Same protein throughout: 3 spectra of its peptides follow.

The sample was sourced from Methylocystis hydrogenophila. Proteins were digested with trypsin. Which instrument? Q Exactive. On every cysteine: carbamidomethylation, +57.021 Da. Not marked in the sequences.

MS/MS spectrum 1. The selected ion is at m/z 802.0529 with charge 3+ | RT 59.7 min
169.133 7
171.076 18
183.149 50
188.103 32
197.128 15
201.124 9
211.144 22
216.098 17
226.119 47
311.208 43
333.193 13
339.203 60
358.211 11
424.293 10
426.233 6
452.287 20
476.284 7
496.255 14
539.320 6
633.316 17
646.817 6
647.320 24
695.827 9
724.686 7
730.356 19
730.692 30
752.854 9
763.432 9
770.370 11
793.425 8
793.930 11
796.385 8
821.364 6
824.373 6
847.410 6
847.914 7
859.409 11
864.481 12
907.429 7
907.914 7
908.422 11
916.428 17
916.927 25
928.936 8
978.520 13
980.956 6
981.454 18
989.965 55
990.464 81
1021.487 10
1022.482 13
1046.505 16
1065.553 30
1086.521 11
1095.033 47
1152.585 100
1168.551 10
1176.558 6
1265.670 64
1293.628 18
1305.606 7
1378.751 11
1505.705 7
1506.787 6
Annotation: 333.193 y2 +WK; 496.255 y3 +Y; 633.316 y4 +H; 770.370 y5 +H; 907.429 y6 +H; 1021.487 y7 +N; 1168.551 y8 +F; 1305.606 y9 +H; 752.854 y11++ +AQ; 859.409 y13++ +NV; 916.428 y14++ +N; 989.965 y15++ +F; 1046.505 y16++ +I; 1095.033 y17++ +P; 730.356 y17+++; 216.098 b2 +NT; 426.233 b4 +PI; 907.914 y14-NH3++; 981.454 y15-NH3++; 1086.521 y17-NH3++; 188.103 a2; 796.385 prec-NH3+++; 358.211 PIF internal; 730.692 y17+++ iso1; 908.422 y14-NH3++ iso1; 916.927 y14++ iso1; 990.464 y15++ iso1
Best candidate: NTPIFNNVAQHFNHHHYWK - 99%

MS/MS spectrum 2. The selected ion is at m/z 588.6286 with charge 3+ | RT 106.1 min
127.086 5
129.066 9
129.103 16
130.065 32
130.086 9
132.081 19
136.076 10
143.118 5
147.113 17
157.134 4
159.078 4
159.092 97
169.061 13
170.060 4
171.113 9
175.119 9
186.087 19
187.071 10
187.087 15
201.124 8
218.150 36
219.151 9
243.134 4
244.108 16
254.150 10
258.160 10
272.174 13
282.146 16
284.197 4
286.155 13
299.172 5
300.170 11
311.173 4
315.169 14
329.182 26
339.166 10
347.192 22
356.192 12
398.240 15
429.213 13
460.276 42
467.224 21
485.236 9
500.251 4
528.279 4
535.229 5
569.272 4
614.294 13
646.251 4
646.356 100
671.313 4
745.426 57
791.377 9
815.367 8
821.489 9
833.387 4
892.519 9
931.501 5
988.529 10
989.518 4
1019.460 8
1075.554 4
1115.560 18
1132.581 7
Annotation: 147.113 y1 +K; 218.150 y2 +A; 347.192 y3 +E; 460.276 y4 +L; 646.356 y5 +W; 745.426 y6 +V; 931.501 y7 +W; 988.529 y8 +G; 1075.554 y9 +S; 1132.581 y10 +G; 187.071 b2 +EG; 485.236 b5 +LGQ; 833.387 b9; 1019.460 b10 +W; 129.103 y1-H2O; 130.086 y1-NH3; 201.124 y2-NH3; 329.182 y3-H2O; 315.169 y5-NH3++; 1115.560 y10-NH3; 169.061 b2-H2O; 282.146 b3-H2O; 339.166 b4-H2O; 467.224 b5-H2O; 614.294 b6-H2O; 671.313 b7-H2O; 815.367 b9-H2O; 159.078 a2; 143.118 GL-CO internal; 171.113 GL internal; 186.087 GQ internal; 243.134 LE internal; 244.108 GW internal; 258.160 WV-CO internal; 272.174 WL-CO internal; 286.155 WV internal; 299.172 LGQ internal; 300.170 WL internal; 356.192 GLGQ internal; 429.213 WLE internal; 500.251 WLEA internal; 528.279 VWLE internal; 159.092 immonium W; 219.151 y2 iso1
Best candidate: EGLGQFGSGWVWLEAK - 99%

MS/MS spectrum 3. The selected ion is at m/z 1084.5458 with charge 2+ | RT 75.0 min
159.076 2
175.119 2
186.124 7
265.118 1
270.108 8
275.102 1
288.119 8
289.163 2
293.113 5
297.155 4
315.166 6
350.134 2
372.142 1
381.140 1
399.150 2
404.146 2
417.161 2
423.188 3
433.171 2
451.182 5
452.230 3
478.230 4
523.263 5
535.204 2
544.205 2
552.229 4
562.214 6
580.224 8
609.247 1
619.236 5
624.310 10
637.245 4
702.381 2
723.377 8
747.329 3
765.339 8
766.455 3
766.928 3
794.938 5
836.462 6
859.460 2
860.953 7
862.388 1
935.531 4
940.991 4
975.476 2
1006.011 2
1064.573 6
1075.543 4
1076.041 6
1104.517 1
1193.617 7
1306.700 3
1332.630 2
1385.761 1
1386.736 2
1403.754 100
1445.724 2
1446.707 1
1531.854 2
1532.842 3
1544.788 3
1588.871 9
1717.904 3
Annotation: 175.119 y1 +R; 289.163 y2 +N; 452.230 y3 +Y; 523.263 y4 +A; 624.310 y5 +T; 723.377 y6 +V; 836.462 y7 +I; 935.531 y8 +V; 1064.573 y9 +E; 1193.617 y10 +E; 1306.700 y11 +I; 1403.754 y12 +P; 702.381 y12++; 1531.854 y13 +K; 1588.871 y14 +G; 794.938 y14++; 1717.904 y15 +E; 859.460 y15++; 940.991 y16++ +Y; 159.076 b2 +GT; 288.119 b3 +E; 451.182 b4 +Y; 580.224 b5 +E; 637.245 b6 +G; 765.339 b7 +K; 862.388 b8 +P; 975.476 b9 +I; 1104.517 b10 +E; 1332.630 b12 +EV; 1445.724 b13 +I; 1544.788 b14 +V; 1386.736 y12-NH3; 270.108 b3-H2O; 433.171 b4-H2O; 562.214 b5-H2O; 619.236 b6-H2O; 747.329 b7-H2O; 423.188 a4; 552.229 a5; 609.247 a6; 1075.543 prec-H2O++; 1076.041 prec-NH3++; 186.124 GK internal; 265.118 EY-CO internal; 275.102 EY-H2O internal; 293.113 EY internal; 297.155 EGK-H2O internal; 315.166 EGK internal; 350.134 YEG internal; 478.230 YEGK internal
Best candidate: GTEYEGKPIEEVIVTAYNR - 99%

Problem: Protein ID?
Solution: Superoxide dismutase (EHO51_08555, A0A3G8M5B5, Methylocystis rosea).

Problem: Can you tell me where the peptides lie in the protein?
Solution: GTEYEGKPIEEVIVTAYNR (45-63), NTPIFNNVAQHFNHHHYWK (64-82), EGLGQFGSGWVWLEAK (117-132).

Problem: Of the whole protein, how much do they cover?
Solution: 54 of 197 residues covered (27%).